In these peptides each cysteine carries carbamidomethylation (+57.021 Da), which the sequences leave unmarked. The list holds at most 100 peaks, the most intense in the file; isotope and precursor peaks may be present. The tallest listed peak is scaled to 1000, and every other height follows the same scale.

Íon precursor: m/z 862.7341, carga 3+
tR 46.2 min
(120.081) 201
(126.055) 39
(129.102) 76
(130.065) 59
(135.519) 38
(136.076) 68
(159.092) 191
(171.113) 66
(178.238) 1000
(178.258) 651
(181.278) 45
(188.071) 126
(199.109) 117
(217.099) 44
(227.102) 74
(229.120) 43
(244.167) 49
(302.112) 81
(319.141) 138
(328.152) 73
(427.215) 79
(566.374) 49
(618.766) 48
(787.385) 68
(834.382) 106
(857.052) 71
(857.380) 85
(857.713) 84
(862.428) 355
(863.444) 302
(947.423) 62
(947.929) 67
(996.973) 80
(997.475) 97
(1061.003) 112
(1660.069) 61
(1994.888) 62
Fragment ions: 120.081 -> imm F | 159.092 -> imm W | 171.113 -> a2 | 199.109 -> b2 | 302.112 -> y2-NH3 | 319.141 -> y2 | 328.152 -> b3 | 427.215 -> b4 | 834.382 -> b15++ | 857.052 -> prec-NH3+++ | 857.380 -> prec-NH3+++ isotope | 857.713 -> prec-NH3+++ 2nd isotope | 947.423 -> b17++ | 947.929 -> b17++ isotope | 996.973 -> b18++ | 997.475 -> b18++ isotope | 1061.003 -> b19++
Sequence: TPEVTCVVVDVSHEDPEVQFNW (strong)
PTMs: only the fixed ones | Bonds covered: 8 of 21 | Protein match: Immunoglobulin heavy constant gamma 2 (IGHG2, P01859) | Location: 135-156 | Species: Homo sapiens | Precursor neutral mass: 2585.180 Da | Order not fixed by the main ion series: T1-P2, T5-D15, P16-E17, N21-W22

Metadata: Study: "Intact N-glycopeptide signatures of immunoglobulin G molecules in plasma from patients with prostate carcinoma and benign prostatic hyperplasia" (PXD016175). Sample origin: Homo sapiens. Sample conditions: material: blood plasma, purified IgG; clinical group: prostate carcinoma; extract: HILIC N-glycopeptide enrichment. Peptides were generated by digestion with trypsin. Measured on Orbitrap Fusion Lumos (HCD).